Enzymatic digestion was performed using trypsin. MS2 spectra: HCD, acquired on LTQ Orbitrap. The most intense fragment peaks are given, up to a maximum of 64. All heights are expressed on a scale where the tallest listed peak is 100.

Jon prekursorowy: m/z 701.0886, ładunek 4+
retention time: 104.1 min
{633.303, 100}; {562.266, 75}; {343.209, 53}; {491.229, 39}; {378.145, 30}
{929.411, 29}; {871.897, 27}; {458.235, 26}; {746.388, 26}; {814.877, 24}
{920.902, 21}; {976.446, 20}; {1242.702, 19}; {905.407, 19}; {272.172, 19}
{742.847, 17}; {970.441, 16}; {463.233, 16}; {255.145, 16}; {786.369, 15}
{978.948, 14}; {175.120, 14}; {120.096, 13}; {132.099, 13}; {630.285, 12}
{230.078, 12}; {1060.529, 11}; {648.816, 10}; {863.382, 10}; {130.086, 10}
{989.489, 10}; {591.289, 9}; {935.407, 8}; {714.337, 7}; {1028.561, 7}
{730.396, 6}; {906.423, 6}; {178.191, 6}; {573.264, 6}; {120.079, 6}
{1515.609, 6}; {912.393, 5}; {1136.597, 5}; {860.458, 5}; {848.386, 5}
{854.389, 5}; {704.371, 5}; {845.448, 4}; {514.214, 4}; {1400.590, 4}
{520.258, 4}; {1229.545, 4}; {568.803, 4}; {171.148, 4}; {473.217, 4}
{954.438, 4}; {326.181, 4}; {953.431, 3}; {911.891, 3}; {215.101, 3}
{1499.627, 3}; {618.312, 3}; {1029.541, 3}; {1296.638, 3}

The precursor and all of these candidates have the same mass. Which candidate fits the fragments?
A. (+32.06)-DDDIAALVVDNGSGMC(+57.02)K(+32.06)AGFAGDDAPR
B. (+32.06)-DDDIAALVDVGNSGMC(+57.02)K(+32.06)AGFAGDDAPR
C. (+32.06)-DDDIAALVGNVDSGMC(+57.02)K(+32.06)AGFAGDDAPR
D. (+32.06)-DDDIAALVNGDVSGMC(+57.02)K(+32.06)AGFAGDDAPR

A
Ion types: b and y; matched: 26 for A, 24 for B, 23 for C and 23 for D.

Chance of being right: 90%
Marked peaks: 175.120 is y1, 272.172 is y2, 343.209 is y3, 458.235 is y4, 573.264 is y5, 630.285 is y6, 848.386 is y8, 905.407 is y9, 976.446 is y10, 1136.597 is y11, 568.803 is y11++, 1296.638 is y12, 648.816 is y12++, 714.337 is y13++, 742.847 is y14++, 786.369 is y15++, 814.877 is y16++, 871.897 is y17++, 929.411 is y18++, 978.948 is y19++, 378.145 is b3, 491.229 is b4, 562.266 is b5, 633.303 is b6, 746.388 is b7, 845.448 is b8, 255.145 is y2-NH3, 326.181 is y3-NH3, 863.382 is y17-NH3++, 920.902 is y18-NH3++, 970.441 is y19-NH3++, 473.217 is b4-H2O, 120.096 is a1, 463.233 is a4, 215.101 is VD internal, 230.078 is DN internal, 120.079 is imm. F